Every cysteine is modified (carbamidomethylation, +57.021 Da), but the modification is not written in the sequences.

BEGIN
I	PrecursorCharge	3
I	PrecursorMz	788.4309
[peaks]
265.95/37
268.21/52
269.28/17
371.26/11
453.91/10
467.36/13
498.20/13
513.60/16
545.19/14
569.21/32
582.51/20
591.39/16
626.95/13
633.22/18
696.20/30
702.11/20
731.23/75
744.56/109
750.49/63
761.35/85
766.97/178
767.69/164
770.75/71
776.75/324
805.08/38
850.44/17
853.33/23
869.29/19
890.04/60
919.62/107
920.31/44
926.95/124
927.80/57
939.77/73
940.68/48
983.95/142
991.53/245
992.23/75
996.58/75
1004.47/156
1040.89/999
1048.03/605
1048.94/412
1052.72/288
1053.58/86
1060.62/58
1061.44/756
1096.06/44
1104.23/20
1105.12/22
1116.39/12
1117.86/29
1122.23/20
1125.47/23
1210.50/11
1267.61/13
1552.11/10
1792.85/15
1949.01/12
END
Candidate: (+42.01)-LQLETEIEALKEELLFM(+15.99)KK
Probability: 55%
Measured neutral mass: 2362.271 Da
Annotated peaks: {"y(4)": 569.21, "y(9)-H2O++": 582.51, "y(15)++": 919.62, "y(16)++": 983.95, "y(17)++": 1040.89}

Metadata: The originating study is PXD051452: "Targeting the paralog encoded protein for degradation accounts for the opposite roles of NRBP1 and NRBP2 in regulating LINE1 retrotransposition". Biological source: Homo sapiens. Conditions of this sample: strain: MCF-7; material: cells; extract: immunoprecipitate, in-gel trypsin digest. The proteins had been digested by trypsin. The fragment scans are low resolution (about ±0.5 m/z).